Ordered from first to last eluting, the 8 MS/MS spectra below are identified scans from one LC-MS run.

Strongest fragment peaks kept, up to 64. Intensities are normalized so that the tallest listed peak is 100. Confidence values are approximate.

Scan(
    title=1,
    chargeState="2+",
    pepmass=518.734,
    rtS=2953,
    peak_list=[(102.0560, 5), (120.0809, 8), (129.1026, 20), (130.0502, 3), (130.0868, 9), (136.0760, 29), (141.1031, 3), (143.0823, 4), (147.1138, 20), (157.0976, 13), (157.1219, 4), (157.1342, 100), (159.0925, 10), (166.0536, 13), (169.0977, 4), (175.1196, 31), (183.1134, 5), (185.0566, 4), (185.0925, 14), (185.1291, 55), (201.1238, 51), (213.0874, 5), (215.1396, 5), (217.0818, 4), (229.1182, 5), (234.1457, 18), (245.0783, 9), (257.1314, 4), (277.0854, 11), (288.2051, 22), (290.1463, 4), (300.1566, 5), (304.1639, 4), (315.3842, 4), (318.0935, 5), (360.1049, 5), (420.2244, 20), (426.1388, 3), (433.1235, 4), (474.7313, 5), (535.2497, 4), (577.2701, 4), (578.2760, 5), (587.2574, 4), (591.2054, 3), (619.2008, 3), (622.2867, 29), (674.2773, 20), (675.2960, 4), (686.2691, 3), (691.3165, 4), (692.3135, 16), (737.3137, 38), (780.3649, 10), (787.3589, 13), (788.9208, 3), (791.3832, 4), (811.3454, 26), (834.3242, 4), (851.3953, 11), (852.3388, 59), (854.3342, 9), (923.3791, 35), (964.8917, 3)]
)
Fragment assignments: 147.1138 = y1; 234.1457 = y2; 420.2244 = y3; 535.2497 = y4; 622.2867 = y5; 737.3137 = y6; 852.3388 = y7; 923.3791 = y8; 185.1291 = b2; 300.1566 = b3; 129.1026 = y1-H2O; 130.0868 = y1-NH3; 834.3242 = y7-H2O; 157.1342 = a2; 318.0935 = internal-DN[+0.9840]S; 433.1235 = internal-DN[+0.9840]SD; 159.0925 = Imm-W
Best candidate: LADN[+0.9840]SDWSK - very strong
Modifications: deamidation on N4
Calculated mass: 1035.4509 Da
Intensity explained: 51%
Order not shown by the fragments: none

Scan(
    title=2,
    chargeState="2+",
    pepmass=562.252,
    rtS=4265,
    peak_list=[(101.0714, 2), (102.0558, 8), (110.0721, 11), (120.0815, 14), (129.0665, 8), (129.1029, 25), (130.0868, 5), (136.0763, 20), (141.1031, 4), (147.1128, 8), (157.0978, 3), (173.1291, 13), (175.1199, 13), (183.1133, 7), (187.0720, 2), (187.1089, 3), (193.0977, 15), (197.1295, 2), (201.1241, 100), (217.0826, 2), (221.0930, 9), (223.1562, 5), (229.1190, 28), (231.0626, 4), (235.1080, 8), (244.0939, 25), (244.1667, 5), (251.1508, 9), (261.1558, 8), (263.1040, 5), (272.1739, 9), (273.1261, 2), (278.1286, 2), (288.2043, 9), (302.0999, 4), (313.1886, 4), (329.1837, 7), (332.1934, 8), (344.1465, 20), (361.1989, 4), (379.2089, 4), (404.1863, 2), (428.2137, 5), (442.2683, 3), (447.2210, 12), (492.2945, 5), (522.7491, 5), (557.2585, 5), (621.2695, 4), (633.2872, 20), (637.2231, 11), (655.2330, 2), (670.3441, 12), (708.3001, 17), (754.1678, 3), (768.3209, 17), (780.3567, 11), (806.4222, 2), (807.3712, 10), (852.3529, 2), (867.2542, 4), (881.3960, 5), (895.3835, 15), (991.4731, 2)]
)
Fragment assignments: 147.1128 = y1; 261.1558 = y2; 332.1934 = y3; 447.2210 = y4; 633.2872 = y6; 780.3567 = y7; 895.3835 = y8; 229.1190 = b2; 344.1465 = b3; 129.1029 = y1-H2O; 130.0868 = y1-NH3; 201.1241 = a2; 187.0720 = internal-AN[+0.9840]; 231.0626 = internal-N[+0.9840]D; 235.1080 = internal-DF-CO; 263.1040 = internal-DF; 302.0999 = internal-AN[+0.9840]D; 120.0815 = Imm-F
Best candidate: DLDFAN[+0.9840]DANK - very strong
Modifications: deamidation on N6
Calculated mass: 1122.4829 Da
Intensity explained: 48%
Order not shown by the fragments: D1-L2, A5-N6

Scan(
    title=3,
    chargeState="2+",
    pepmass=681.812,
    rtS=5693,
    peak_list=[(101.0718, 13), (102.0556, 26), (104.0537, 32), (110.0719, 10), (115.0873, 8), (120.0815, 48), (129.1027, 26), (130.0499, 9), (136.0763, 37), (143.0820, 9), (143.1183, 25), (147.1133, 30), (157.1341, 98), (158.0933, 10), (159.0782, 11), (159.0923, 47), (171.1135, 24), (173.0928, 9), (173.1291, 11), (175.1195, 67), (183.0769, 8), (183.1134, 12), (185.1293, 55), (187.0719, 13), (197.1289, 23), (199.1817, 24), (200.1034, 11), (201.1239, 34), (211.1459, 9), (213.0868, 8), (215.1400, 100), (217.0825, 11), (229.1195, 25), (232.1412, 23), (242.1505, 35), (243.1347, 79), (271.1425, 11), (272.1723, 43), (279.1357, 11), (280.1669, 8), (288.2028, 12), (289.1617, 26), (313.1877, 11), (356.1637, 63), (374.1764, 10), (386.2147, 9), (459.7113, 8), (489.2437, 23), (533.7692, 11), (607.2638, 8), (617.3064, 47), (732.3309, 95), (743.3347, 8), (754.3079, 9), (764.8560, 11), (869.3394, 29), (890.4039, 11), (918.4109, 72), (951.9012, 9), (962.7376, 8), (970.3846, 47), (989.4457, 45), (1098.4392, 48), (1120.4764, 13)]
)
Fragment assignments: 175.1195 = y1; 289.1617 = y2; 489.2437 = y4; 617.3064 = y5; 732.3309 = y6; 918.4109 = y7; 459.7113 = y7²⁺; 989.4457 = y8; 243.1347 = b2; 374.1764 = b3; 158.0933 = y1-NH3; 356.1637 = b3-H2O; 102.0556 = a1; 215.1400 = a2; 200.1034 = internal-QA; 101.0718 = Imm-Q; 104.0537 = Imm-M; 159.0923 = Imm-W
Best candidate: ELMAWN[+0.9840]QAENR - very strong
Modifications: deamidation on N6
Calculated mass: 1361.6034 Da
Intensity explained: 45%
Order not shown by the fragments: E1-L2, A8-E9

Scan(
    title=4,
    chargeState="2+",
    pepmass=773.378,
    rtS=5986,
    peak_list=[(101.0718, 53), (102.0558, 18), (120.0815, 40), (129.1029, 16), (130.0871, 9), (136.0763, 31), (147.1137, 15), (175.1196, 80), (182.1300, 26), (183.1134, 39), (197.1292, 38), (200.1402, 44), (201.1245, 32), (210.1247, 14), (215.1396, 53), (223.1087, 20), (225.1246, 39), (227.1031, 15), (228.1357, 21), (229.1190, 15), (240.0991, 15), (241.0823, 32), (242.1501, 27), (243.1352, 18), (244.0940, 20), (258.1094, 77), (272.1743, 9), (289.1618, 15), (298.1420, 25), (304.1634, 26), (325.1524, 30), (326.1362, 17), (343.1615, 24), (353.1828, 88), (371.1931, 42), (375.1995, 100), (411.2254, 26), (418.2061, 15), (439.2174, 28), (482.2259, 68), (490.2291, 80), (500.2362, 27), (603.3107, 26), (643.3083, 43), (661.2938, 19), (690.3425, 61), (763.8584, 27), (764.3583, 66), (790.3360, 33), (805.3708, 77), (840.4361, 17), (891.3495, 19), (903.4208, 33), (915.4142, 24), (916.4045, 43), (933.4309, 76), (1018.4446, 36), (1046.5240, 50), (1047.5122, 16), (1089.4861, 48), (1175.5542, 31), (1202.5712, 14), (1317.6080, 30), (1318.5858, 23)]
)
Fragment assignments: 175.1196 = y1; 304.1634 = y2; 375.1995 = y3; 490.2291 = y4; 603.3107 = y5; 690.3425 = y6; 805.3708 = y7; 933.4309 = y8; 1175.5542 = y10; 243.1352 = b2; 371.1931 = b3; 500.2362 = b4; 915.4142 = y8-H2O; 916.4045 = y8-NH3; 643.3083 = y11-H2O²⁺; 225.1246 = b2-H2O; 353.1828 = b3-H2O; 482.2259 = b4-H2O; 102.0558 = a1; 215.1396 = a2; 183.1134 = internal-SL-H2O; 201.1245 = internal-SL; 229.1190 = internal-LN[+0.9840]; 240.0991 = internal-QE-H2O; 242.1501 = internal-LQ; 244.0940 = internal-QD; 258.1094 = internal-QE; 101.0718 = Imm-Q
Best candidate: ELQELQDSLN[+0.9840]AER - very strong
Modifications: deamidation on N10
Calculated mass: 1544.7318 Da
Intensity explained: 58%
Order not shown by the fragments: E1-L2

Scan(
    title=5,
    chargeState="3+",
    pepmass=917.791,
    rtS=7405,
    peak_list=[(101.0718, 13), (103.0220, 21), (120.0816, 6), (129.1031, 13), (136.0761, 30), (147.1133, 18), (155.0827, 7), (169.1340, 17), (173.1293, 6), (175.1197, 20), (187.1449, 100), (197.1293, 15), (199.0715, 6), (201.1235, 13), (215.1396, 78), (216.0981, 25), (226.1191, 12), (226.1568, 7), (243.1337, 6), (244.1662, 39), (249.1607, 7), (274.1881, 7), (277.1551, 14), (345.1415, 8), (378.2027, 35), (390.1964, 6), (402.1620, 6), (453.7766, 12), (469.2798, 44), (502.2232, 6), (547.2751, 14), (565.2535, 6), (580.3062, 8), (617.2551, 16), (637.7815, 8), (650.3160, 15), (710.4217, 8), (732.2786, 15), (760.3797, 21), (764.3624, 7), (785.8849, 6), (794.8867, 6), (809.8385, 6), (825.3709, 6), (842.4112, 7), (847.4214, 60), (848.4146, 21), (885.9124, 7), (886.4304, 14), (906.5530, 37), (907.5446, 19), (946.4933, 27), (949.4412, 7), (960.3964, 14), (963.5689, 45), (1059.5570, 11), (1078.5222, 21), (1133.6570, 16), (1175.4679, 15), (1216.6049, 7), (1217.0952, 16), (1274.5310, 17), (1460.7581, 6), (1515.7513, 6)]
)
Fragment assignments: 147.1133 = y1; 244.1662 = y2; 469.2798 = y4; 710.4217 = y6; 906.5530 = y8; 453.7766 = y8²⁺; 963.5689 = y9; 1133.6570 = y11; 502.2232 = b4; 617.2551 = b5; 732.2786 = b6; 960.3964 = b8; 1175.4679 = b10; 1274.5310 = b11; 637.7815 = b11²⁺; 809.8385 = b14²⁺; 129.1031 = y1-H2O; 226.1568 = y2-H2O; 580.3062 = y5-NH3; 1460.7581 = y14-NH3; 1059.5570 = y20-NH3²⁺; 345.1415 = internal-SQE; 402.1620 = internal-SQEG; 101.0718 = Imm-Q
Best candidate: TREDN[+0.9840]DLDSQVSQEGLGPVLQPQPK - very strong
Modifications: deamidation on N5
Calculated mass: 2750.3359 Da
Intensity explained: 35%
Order not shown by the fragments: T1-D4, L7-D8, S9-Q10, S12-E14, G15-L16, P18-V19, L20-Q21, P22-Q23

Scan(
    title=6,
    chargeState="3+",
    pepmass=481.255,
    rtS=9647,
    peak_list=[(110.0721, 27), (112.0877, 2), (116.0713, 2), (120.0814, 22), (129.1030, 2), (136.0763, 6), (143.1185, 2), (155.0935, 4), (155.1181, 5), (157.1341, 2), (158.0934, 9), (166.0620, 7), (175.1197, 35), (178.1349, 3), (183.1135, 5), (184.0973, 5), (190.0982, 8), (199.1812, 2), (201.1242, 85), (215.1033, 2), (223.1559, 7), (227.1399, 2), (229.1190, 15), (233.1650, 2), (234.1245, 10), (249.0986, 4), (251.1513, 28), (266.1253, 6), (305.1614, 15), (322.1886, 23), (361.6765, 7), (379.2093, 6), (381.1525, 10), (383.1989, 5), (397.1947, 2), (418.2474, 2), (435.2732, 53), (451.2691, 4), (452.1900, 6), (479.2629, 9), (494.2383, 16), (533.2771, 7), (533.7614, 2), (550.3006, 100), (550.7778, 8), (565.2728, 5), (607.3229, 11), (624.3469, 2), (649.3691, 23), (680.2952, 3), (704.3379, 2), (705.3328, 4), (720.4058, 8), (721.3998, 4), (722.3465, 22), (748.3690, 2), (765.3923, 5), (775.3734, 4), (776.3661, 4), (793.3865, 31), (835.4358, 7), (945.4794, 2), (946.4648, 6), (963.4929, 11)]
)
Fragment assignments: 175.1197 = y1; 322.1886 = y2; 435.2732 = y3; 550.3006 = y4; 649.3691 = y5; 720.4058 = y6; 835.4358 = y7; 963.4929 = y8; 550.7778 = y9²⁺; 229.1190 = b2; 479.2629 = b4; 607.3229 = b5; 722.3465 = b6; 361.6765 = b6²⁺; 793.3865 = b7; 397.1947 = b7²⁺; 158.0934 = y1-NH3; 305.1614 = y2-NH3; 418.2474 = y3-NH3; 533.2771 = y4-NH3; 945.4794 = y8-H2O; 946.4648 = y8-NH3; 704.3379 = b6-H2O; 775.3734 = b7-H2O; 776.3661 = b7-NH3; 201.1242 = a2; 451.2691 = a4; 765.3923 = a7; 215.1033 = internal-VD; 223.1559 = internal-LH-CO; 251.1513 = internal-LH; 266.1253 = internal-HQ; 379.2093 = internal-LHQ; 381.1525 = internal-HQD; 452.1900 = internal-HQDA; 494.2383 = internal-LHQD; 110.0721 = Imm-H; 112.0877 = Imm-R-NH3; 120.0814 = Imm-F
Best candidate: N[+0.9840]LLHQDAVDLFR - very strong
Modifications: deamidation on N1
Calculated mass: 1440.7361 Da
Intensity explained: 87%
Order not shown by the fragments: N1-L2

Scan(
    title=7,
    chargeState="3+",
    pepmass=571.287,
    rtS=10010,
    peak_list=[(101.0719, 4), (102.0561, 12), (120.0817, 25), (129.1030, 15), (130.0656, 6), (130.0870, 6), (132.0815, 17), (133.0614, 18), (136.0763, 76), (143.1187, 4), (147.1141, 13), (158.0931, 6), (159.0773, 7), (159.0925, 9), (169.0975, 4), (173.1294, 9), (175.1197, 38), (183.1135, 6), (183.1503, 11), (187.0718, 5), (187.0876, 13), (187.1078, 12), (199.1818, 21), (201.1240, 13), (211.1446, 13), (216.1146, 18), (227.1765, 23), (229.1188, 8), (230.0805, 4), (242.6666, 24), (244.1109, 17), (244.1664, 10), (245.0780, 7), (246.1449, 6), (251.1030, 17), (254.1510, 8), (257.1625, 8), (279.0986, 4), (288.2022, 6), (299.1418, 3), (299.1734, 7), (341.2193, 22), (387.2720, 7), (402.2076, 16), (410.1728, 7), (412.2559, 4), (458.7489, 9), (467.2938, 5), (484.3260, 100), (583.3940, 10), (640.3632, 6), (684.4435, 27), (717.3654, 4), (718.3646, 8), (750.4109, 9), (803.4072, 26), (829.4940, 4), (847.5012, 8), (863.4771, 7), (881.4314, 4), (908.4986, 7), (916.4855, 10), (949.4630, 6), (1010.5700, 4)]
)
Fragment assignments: 175.1197 = y1; 387.2720 = y3; 484.3260 = y4; 242.6666 = y4²⁺; 583.3940 = y5; 684.4435 = y6; 847.5012 = y7; 1010.5700 = y8; 244.1109 = b2; 158.0931 = y1-NH3; 257.1625 = y2-NH3; 829.4940 = y7-H2O; 216.1146 = a2; 173.1294 = internal-TV-CO; 183.1135 = internal-TV-H2O; 183.1503 = internal-PL-CO; 201.1240 = internal-TV; 211.1446 = internal-PL; 245.0780 = internal-DE; 102.0561 = Imm-E; 136.0763 = Imm-Y; 159.0925 = Imm-W
Best candidate: GWDEN[+0.9840]VYYTVPLVR - very strong
Modifications: deamidation on N5
Calculated mass: 1710.8253 Da
Intensity explained: 51%
Order not shown by the fragments: G1-W2, D3-V6, L12-V13

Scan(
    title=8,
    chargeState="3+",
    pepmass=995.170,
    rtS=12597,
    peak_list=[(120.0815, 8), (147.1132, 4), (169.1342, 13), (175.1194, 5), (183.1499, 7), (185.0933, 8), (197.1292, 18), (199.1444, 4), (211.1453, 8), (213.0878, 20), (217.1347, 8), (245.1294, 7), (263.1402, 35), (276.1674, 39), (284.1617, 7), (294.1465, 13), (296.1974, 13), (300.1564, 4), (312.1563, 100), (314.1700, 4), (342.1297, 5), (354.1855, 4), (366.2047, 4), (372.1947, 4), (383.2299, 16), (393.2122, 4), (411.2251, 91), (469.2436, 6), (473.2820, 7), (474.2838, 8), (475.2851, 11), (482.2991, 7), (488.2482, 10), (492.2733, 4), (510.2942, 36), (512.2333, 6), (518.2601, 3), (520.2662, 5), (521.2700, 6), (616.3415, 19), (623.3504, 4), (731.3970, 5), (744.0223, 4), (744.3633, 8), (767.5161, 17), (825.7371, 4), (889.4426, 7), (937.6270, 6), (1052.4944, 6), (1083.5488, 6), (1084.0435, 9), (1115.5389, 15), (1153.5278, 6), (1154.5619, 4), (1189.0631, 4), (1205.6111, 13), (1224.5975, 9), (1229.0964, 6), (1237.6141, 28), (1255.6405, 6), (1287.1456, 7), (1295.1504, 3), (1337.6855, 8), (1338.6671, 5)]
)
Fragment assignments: 175.1194 = y1; 276.1674 = y2; 488.2482 = y4; 616.3415 = y5; 889.4426 = y8; 1052.4944 = y9; 1224.5975 = y11; 1337.6855 = y12; 1115.5389 = y20²⁺; 1189.0631 = y21²⁺; 1237.6141 = y22²⁺; 1287.1456 = y23²⁺; 213.0878 = b2; 312.1563 = b3; 411.2251 = b4; 510.2942 = b5; 300.1564 = y5-NH3²⁺; 1083.5488 = y20-CH4SO²⁺; 1205.6111 = y22-CH4SO²⁺; 1229.0964 = y22-NH3²⁺; 294.1465 = b3-H2O; 393.2122 = b4-H2O; 185.0933 = a2; 284.1617 = a3; 383.2299 = a4; 482.2991 = a5; 169.1342 = internal-PV-CO; 197.1292 = internal-PV; 199.1444 = internal-VV; 217.1347 = internal-PF-CO; 245.1294 = internal-PF; 296.1974 = internal-PVV; 120.0815 = Imm-F; 1084.0435 = y20-CH4SO²⁺ isotope
Best candidate: DPVVVPFPTM[+15.9949]TFAEVLATYGTDKPDTR - very strong
Modifications: oxidation on M10
Calculated mass: 2982.4685 Da
Intensity explained: 74%
Order not shown by the fragments: D1-P2, P8-V15, A17-T18, G20-D22, P24-D25

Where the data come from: The sample was obtained from Homo sapiens. Conditions of this sample: method: Q Exactive, LC-MS/MS. enzyme=trypsin. Fragmentation = HCD.